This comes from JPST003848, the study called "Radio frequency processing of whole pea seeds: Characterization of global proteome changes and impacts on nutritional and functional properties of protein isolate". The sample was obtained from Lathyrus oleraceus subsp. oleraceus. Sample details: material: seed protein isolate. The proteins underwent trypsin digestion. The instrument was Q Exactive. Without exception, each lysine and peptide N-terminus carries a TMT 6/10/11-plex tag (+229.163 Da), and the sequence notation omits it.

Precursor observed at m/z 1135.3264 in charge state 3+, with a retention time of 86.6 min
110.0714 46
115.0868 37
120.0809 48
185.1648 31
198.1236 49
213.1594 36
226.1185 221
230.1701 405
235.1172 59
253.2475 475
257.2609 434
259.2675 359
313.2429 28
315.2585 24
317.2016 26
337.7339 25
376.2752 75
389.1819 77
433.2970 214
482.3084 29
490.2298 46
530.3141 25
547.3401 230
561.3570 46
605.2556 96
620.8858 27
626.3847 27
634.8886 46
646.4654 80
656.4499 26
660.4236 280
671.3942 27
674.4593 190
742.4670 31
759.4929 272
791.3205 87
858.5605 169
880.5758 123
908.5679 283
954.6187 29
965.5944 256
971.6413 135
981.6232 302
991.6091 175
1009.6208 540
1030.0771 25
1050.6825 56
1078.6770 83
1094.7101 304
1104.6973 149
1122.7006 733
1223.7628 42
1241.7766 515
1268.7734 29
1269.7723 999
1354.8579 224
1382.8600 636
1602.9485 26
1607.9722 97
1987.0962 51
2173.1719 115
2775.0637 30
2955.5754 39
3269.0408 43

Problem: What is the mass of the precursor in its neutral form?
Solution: 3402.957 Da, from (m/z − 1.00728) × 3.

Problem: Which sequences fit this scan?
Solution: SKPHTLFLPQYTDADFILVVLNGK
P(correct): 99%

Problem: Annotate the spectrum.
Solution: 376.2752 y1, 433.2970 y2, 547.3401 y3, 660.4236 y4, 759.4929 y5, 858.5605 y6, 971.6413 y7, 317.2016 b1, 674.4593 b2, 337.7339 b2++, 908.5679 b4, 1009.6208 b5, 1122.7006 b6, 1269.7723 b7, 1382.8600 b8, 1607.9722 b10, 1987.0962 b13, 2173.1719 b15, 530.3141 y3-NH3, 742.4670 y5-NH3, 954.6187 y7-NH3, 656.4499 b2-H2O, 991.6091 b5-H2O, 1104.6973 b6-H2O, 626.3847 b7-H2O++, 646.4654 a2, 880.5758 a4, 981.6232 a5, 1094.7101 a6, 1241.7766 a7, 1354.8579 a8, 185.1648 int LV-CO, 198.1236 int PQ-CO, 213.1594 int LV, 226.1185 int PQ, 235.1172 int PH, 389.1819 int PQY, 490.2298 int PQYT, 605.2556 int PQYTD, 110.0714 immonium H, 120.0809 immonium F, 230.1701 whole tag

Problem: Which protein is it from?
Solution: Vicilin 47k (vc-2, D3VNE2, Pisum sativum), residues 76 to 99.